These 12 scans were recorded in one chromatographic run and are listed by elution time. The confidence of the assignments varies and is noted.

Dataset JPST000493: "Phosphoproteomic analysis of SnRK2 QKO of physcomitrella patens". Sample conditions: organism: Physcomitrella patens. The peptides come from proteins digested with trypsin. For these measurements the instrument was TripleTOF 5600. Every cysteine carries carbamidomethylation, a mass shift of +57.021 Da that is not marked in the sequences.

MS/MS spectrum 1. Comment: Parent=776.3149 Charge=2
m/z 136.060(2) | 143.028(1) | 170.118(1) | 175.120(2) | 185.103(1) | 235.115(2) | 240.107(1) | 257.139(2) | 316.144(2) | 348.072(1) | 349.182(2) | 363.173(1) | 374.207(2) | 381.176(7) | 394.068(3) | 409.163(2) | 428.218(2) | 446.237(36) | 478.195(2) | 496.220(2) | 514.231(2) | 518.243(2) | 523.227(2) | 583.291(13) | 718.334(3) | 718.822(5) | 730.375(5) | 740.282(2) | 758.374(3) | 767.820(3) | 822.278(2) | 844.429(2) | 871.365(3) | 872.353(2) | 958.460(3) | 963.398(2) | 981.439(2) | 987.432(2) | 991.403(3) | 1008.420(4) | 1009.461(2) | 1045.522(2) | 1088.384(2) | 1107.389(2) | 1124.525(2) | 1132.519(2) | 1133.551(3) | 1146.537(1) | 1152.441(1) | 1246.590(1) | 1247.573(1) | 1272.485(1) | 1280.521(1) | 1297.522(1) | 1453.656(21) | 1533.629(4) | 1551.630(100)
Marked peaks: 175.120 [y1]; 349.182 [y3]; 446.237 [y4]; 583.291 [y5]; 730.375 [y6]; 958.460 [y8]; 394.068 [b3]; 822.278 [b7]; 428.218 [y4-H2O]; 514.231 [y9-H2O(2+)]; 871.365 [b8-H3PO4]; 1008.420 [b9-H3PO4]; 1088.384 [b9-H2O]; 1272.485 [b11-H2O]; 767.820 [precursor-NH3(2+)]; 1551.630 [precursor]
Proposed peptide: [Gln->pyro-Glu]-QDS[Phospho]LSNNFHPSSR - fairly high, 85%; else [Gln->pyro-Glu]-QDSLS[Phospho]NNFHPSSR - very low, 10%
Positional isomers that this scan does not fully resolve.
Precursor mass error: +0.1 ppm
Explained intensity: 64%
Residues the ladder does not order: Q1-S3, L4-S5

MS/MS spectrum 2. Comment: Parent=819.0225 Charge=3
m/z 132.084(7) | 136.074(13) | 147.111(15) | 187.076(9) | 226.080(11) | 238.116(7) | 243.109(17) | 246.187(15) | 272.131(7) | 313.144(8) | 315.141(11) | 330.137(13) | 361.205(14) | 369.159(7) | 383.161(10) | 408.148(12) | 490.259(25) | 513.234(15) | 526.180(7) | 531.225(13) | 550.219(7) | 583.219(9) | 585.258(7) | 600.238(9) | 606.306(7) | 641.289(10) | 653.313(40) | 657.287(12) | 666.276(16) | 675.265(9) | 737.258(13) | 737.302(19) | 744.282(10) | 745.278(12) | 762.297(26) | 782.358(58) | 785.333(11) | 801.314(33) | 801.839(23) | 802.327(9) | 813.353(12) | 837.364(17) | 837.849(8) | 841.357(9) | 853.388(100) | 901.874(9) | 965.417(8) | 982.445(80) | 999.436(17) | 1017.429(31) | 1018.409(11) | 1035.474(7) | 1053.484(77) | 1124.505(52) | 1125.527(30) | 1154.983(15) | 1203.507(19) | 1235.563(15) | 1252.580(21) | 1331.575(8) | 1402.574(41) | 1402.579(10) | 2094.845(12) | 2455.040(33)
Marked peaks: 147.111 [y1]; 361.205 [y3]; 490.259 [y4]; 653.313 [y5]; 782.358 [y6]; 853.388 [y7]; 982.445 [y8]; 1053.484 [y9]; 1124.505 [y10]; 1252.580 [y11]; 243.109 [b2]; 330.137 [b3]; 531.225 [b6]; 675.265 [b8]; 762.297 [b9]; 1017.429 [b12]; 1203.507 [b14]; 1402.579 [b16]; 2094.845 [b22]; 383.161 [y6-NH3(2+)]; 965.417 [y8-NH3]; 1035.474 [y9-H2O]; 1235.563 [y11-NH3]; 226.080 [b2-NH3]; 600.238 [b7-H2O]; 744.282 [b9-H2O]; 745.278 [b9-NH3]; 801.314 [b10-H2O]; 813.353 [precursor-NH3(3+)]; 2455.040 [precursor]; 136.074 [Imm-Y]
Proposed peptide: NQSGGSSGSGPTGEQAAEAEYEDVK - high, 99%
Precursor mass error: +1.5 ppm
Explained intensity: 66%
Residues the ladder does not order: N1-Q2, G4-S6, S7-G8, G10-T12, G13-E14, D23-V24

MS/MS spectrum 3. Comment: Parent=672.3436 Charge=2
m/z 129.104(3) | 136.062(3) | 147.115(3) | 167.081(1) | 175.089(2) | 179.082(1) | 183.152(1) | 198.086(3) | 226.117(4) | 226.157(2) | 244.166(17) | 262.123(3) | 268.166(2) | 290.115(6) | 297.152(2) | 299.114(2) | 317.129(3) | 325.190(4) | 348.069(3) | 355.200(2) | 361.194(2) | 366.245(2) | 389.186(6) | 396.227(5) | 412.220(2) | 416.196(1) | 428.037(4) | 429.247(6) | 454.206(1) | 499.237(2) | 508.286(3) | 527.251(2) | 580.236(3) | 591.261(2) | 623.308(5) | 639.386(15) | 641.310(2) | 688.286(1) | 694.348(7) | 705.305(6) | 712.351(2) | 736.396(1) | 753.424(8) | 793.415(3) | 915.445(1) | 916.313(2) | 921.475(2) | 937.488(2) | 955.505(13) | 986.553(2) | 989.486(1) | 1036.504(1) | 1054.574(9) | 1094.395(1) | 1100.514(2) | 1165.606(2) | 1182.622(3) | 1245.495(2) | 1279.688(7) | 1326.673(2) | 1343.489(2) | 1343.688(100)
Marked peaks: 147.115 [y1]; 244.166 [y2]; 989.486 [y8]; 226.157 [b2]; 355.200 [b3]; 1100.514 [b9]; 129.104 [y1-H2O]; 1343.688 [precursor]
Proposed peptide: KPEETRPMMPK - fairly high, 90%
Precursor mass error: -0.8 ppm
Explained intensity: 42%
Residues the ladder does not order: K1-P2, E4-M9

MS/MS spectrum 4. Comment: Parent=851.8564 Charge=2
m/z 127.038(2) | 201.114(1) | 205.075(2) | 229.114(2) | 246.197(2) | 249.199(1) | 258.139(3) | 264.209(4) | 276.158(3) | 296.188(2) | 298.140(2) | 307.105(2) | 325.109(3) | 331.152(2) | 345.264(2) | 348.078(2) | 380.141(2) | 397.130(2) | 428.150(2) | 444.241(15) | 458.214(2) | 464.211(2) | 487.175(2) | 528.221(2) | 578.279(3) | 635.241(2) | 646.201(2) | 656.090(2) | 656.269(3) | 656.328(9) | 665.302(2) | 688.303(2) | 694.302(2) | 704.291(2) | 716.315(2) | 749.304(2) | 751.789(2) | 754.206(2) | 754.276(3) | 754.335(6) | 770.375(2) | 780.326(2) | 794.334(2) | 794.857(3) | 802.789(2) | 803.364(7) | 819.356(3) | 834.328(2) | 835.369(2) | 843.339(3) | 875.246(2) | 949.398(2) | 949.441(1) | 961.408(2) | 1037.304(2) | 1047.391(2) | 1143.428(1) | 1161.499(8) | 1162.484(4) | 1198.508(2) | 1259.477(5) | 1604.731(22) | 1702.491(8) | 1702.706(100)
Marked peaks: 276.158 [y2]; 444.241 [y4]; 656.328 [y6]; 770.375 [y7]; 1047.391 [b9]; 1259.477 [b11]; 487.175 [b4-H2O]; 578.279 [b6-H3PO4]; 835.369 [b8-H3PO4]; 949.398 [b9-H3PO4]; 1161.499 [b11-H3PO4]; 665.302 [b13-H3PO4(2+)]; 843.339 [precursor-NH3(2+)]; 1702.706 [precursor]
Proposed peptide: T[Phospho]VSHGNQENPDPAEK - medium, 65%; else TVS[Phospho]HGNQENPDPAEK - very low, 25%
Positional isomers that this scan does not fully resolve.

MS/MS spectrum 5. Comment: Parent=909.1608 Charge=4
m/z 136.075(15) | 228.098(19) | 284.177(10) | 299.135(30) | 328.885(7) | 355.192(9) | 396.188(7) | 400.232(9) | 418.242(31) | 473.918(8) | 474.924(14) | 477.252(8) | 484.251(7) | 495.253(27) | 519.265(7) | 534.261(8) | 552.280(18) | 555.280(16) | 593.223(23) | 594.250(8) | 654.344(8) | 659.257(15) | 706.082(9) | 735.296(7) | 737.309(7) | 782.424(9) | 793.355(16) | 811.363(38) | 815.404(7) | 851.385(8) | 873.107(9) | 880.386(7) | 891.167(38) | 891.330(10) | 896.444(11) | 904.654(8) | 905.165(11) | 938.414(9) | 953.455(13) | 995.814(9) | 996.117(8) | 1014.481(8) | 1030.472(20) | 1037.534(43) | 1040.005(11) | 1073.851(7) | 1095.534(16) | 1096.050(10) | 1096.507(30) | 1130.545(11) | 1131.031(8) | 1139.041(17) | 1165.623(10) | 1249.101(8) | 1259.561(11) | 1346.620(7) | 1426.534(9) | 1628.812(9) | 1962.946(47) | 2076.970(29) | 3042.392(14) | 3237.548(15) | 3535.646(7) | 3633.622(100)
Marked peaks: 284.177 [y2]; 484.251 [y4]; 555.280 [y5]; 782.424 [y8]; 1037.534 [y11]; 519.265 [y11(2+)]; 1165.623 [y12]; 1628.812 [y16]; 896.444 [y17(2+)]; 953.455 [y18(2+)]; 1962.946 [y19]; 2076.970 [y20]; 1095.534 [y21(2+)]; 1139.041 [y22(2+)]; 1249.101 [y24(2+)]; 1014.481 [y30(3+)]; 3237.548 [y32]; 593.223 [b6]; 1030.472 [y20-NH3(2+)]; 1130.545 [y22-NH3(2+)]; 228.098 [b3-H3PO4]; 299.135 [b4-H3PO4]; 396.188 [b5-H3PO4]; 495.253 [b6-H3PO4]; 552.280 [b7-H3PO4]; 851.385 [b10-H3PO4]; 938.414 [b11-H3PO4]; 1096.507 [b13-H3PO4]; 1259.561 [b14-H3PO4]; 1426.534 [b15-H2O]; 904.654 [precursor-H2O(4+)]; 3633.622 [precursor]; 136.075 [Imm-Y]
Proposed peptide: TGS[Phospho]APVGPDSSTGYSLNGNYNSDFKPSAGAVAEAHK - low, 55%; else T[Phospho]GSAPVGPDSSTGYSLNGNYNSDFKPSAGAVAEAHK - very low, 35%
Positional isomers that this scan does not fully resolve.

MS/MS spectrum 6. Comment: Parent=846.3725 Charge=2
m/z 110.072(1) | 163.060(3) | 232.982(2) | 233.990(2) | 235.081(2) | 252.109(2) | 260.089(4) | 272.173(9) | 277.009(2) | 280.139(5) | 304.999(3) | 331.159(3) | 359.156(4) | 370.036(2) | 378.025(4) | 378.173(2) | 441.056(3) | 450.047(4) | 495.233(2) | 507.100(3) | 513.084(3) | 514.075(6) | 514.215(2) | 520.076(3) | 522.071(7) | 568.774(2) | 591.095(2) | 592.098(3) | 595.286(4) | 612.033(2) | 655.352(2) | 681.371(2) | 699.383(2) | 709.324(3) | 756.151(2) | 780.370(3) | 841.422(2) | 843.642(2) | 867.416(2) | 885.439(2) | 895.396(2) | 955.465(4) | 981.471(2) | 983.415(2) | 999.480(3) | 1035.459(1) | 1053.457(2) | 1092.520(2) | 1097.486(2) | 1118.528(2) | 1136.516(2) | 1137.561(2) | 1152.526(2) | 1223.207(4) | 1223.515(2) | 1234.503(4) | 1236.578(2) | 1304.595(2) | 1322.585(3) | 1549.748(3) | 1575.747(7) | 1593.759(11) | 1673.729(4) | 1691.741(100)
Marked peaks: 272.173 [y2]; 983.415 [y9]; 1234.503 [y11]; 260.089 [b3]; 359.156 [b4]; 595.286 [b6]; 709.324 [b7]; 780.370 [b8]; 895.396 [b9]; 1053.457 [b11]; 1152.526 [b12]; 699.383 [y7-H3PO4]; 885.439 [y9-H3PO4]; 999.480 [y10-H3PO4]; 568.774 [y11-H3PO4(2+)]; 1035.459 [b11-H2O]; 1322.585 [b14-H3PO4]; 331.159 [a4]; 1691.741 [precursor]; 110.072 [Imm-H]
Proposed peptide: SGDVVHNADGTVTS[Phospho]PR - fairly high, 90%; else SGDVVHNADGTVT[Phospho]SPR - very low, 10%
Positional isomers that this scan does not fully resolve.
Precursor mass error: -0.4 ppm
Explained intensity: 54%
Residues the ladder does not order: S1-D3, G10-T11, T13-S14, P15-R16

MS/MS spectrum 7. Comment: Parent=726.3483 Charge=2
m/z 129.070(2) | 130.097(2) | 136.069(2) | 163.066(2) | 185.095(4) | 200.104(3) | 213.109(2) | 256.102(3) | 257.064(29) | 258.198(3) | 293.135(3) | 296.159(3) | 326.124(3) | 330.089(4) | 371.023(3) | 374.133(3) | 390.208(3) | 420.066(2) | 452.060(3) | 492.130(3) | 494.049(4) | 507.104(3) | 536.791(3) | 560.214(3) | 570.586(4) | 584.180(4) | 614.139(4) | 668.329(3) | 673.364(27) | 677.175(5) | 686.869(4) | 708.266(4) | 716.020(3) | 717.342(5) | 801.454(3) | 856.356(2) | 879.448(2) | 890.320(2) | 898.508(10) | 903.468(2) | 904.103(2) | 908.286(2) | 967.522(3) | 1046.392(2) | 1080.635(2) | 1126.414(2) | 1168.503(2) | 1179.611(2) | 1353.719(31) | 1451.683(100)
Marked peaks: 390.208 [y3]; 673.364 [y6]; 801.454 [y7]; 898.508 [y8]; 967.522 [y9-H3PO4]; 1080.635 [y10-H3PO4]; 1179.611 [b12-H3PO4]; 717.342 [precursor-H2O(2+)]; 1451.683 [precursor]
Proposed peptide: GSELS[Phospho]PKPSVTNR - fairly high, 90%; else GS[Phospho]ELSPKPSVTNR - very low, 5%
Positional isomers that this scan does not fully resolve.
Precursor mass error: +0.2 ppm
Explained intensity: 49%
Residues the ladder does not order: G1-S5, P8-V10, T11-R13

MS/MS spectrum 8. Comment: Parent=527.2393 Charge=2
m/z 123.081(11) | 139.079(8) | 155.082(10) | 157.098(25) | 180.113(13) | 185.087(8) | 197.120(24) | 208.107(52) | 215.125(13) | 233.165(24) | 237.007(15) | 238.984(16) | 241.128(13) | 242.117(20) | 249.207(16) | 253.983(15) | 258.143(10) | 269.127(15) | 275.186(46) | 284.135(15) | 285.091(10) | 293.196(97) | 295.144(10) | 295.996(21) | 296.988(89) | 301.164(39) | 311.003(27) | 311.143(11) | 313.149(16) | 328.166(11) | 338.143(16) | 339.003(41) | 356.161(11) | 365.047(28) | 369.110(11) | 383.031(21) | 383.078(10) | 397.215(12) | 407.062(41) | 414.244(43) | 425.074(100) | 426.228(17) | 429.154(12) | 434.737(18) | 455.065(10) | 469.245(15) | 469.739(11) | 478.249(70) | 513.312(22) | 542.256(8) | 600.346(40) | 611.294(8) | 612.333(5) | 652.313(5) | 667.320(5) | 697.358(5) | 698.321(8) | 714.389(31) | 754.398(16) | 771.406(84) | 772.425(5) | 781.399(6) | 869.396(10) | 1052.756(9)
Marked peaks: 611.294 [y5]; 698.321 [y6]; 869.396 [y8]; 242.117 [b3]; 356.161 [b4]; 542.256 [b6]; 301.164 [y3-H3PO4]; 414.244 [y4-H3PO4]; 513.312 [y5-H3PO4]; 600.346 [y6-H3PO4]; 714.389 [y7-H3PO4]; 771.406 [y8-H3PO4]; 434.737 [y9-H3PO4(2+)]; 338.143 [b4-H2O]; 781.399 [b9-H3PO4]; 157.098 [a2]; 328.166 [a4]; 478.249 [precursor-H3PO4(2+)]; 269.127 [PGN internal]
Proposed peptide: SPGNSVLGS[Phospho]R - high, 99%
Precursor mass error: -1.1 ppm
Explained intensity: 33%
Residues the ladder does not order: S1-P2, L7-R10

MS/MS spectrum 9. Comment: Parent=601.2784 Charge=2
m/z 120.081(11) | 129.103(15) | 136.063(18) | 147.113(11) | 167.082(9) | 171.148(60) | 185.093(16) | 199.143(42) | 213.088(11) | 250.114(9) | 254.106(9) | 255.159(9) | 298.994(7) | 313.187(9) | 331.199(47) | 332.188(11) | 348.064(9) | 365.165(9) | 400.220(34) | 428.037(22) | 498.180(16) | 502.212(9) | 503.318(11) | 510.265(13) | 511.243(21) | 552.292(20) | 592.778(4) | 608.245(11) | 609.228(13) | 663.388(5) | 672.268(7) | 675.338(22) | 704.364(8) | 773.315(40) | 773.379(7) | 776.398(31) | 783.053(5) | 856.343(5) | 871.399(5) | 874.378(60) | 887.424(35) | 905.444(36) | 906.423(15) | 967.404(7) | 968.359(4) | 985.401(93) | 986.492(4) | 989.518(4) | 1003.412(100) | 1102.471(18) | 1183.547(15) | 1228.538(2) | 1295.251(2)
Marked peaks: 147.113 [y1]; 331.199 [y3]; 773.315 [y6]; 874.378 [y7]; 1003.412 [y8]; 502.212 [y8(2+)]; 1102.471 [y9]; 199.143 [b2]; 704.364 [b6]; 129.103 [y1-H2O]; 313.187 [y3-H2O]; 400.220 [y4-H3PO4]; 608.245 [y5-H2O]; 609.228 [y5-NH3]; 675.338 [y6-H3PO4]; 776.398 [y7-H3PO4]; 856.343 [y7-H2O]; 905.444 [y8-H3PO4]; 985.401 [y8-H2O]; 773.379 [b7-H3PO4]; 171.148 [a2]; 552.292 [precursor-H3PO4(2+)]; 167.082 [PS-H2O internal]; 185.093 [PS internal]; 120.081 [Imm-F]
Proposed peptide: VVETFQS[Phospho]PSK - fairly high, 95%
Precursor mass error: -0.4 ppm
Explained intensity: 72%
Residues the ladder does not order: F5-Q6, P8-S9

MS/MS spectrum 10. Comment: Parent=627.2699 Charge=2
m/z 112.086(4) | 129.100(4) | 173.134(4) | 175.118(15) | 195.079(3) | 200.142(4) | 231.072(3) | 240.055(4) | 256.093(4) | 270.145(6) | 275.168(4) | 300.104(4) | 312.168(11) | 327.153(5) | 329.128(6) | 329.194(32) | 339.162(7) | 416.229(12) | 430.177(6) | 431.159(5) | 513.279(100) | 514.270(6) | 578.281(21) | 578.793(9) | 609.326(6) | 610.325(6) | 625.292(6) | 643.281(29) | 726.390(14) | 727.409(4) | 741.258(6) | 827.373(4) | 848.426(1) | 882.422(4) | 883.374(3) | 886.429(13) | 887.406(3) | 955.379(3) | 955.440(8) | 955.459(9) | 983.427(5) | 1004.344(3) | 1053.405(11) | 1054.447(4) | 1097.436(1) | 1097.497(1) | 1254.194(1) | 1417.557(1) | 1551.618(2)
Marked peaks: 175.118 [y1]; 329.194 [y3]; 416.229 [y4]; 513.279 [y5]; 726.390 [y7]; 886.429 [y8]; 1053.405 [y9]; 741.258 [b6]; 312.168 [y3-NH3]; 955.440 [y9-H3PO4]; 270.145 [b3-H3PO4]; 430.177 [b4-H3PO4]; 643.281 [b6-H3PO4]; 827.373 [b8-H3PO4]; 578.281 [precursor-H3PO4(2+)]; 112.086 [Imm-R-NH3]
Proposed peptide: SLS[Phospho]CVNPSPGR - fairly high, 90%; else S[Phospho]LSCVNPSPGR - very low, 10%
Positional isomers that this scan does not fully resolve.
Precursor mass error: -1.5 ppm
Explained intensity: 68%
Residues the ladder does not order: S1-L2, V5-N6, P9-G10

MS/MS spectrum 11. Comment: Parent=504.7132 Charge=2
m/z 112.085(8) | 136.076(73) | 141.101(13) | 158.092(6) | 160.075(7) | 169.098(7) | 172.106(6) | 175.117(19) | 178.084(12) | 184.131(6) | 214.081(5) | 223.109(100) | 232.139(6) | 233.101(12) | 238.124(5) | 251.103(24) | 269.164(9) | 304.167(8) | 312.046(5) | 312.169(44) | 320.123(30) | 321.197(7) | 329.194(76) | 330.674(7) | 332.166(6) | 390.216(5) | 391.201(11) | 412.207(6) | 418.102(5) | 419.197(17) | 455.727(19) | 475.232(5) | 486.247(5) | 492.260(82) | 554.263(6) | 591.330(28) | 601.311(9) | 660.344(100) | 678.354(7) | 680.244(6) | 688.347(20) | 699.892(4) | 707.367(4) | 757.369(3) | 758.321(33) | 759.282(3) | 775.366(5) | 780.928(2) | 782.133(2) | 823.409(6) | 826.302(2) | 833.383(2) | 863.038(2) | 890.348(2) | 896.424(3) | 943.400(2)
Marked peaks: 175.117 [y1]; 232.139 [y2]; 329.194 [y3]; 492.260 [y4]; 591.330 [y5]; 758.321 [y6]; 251.103 [b2]; 418.102 [b3]; 680.244 [b5]; 158.092 [y1-NH3]; 312.169 [y3-NH3]; 475.232 [y4-NH3]; 660.344 [y6-H3PO4]; 330.674 [y6-H3PO4(2+)]; 823.409 [y7-H3PO4]; 412.207 [y7-H3PO4(2+)]; 320.123 [b3-H3PO4]; 419.197 [b4-H3PO4]; 759.282 [b6-H2O]; 223.109 [a2]; 455.727 [precursor-H3PO4(2+)]; 136.076 [Imm-Y]
Proposed peptide: SYS[Phospho]VYPGR - high, 99%
Precursor mass error: +0.5 ppm
Explained intensity: 77%
Residues the ladder does not order: S1-Y2

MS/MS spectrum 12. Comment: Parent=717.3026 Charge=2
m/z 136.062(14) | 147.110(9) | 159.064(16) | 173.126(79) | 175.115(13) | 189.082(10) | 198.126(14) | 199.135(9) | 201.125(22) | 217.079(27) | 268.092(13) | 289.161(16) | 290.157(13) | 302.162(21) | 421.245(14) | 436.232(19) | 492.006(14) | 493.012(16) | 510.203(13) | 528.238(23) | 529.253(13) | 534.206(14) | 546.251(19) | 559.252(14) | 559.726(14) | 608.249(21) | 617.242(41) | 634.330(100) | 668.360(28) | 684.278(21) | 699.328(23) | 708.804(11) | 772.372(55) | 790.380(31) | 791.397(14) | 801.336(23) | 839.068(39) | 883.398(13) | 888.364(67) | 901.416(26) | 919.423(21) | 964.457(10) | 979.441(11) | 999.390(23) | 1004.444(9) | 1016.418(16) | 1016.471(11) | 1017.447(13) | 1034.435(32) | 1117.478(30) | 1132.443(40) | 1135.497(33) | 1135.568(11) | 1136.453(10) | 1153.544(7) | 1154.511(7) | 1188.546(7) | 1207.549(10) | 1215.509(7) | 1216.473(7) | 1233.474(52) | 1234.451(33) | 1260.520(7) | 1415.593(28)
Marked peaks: 175.115 [y1]; 289.161 [y2]; 436.232 [y3]; 634.330 [y5]; 801.336 [y6]; 888.364 [y7]; 1132.443 [y9]; 1233.474 [y10]; 617.242 [y10(2+)]; 201.125 [b2]; 546.251 [b5]; 790.380 [y7-H3PO4]; 919.423 [y8-H3PO4]; 999.390 [y8-H2O]; 1034.435 [y9-H3PO4]; 1135.497 [y10-H3PO4]; 1216.473 [y10-NH3]; 608.249 [y10-H2O(2+)]; 528.238 [b5-H2O]; 173.126 [a2]
Proposed peptide: SITDESS[Phospho]PTFNR - fairly high, 95%
Precursor mass error: +2.4 ppm
Explained intensity: 49%
Residues the ladder does not order: S1-I2, D4-E5, P8-T9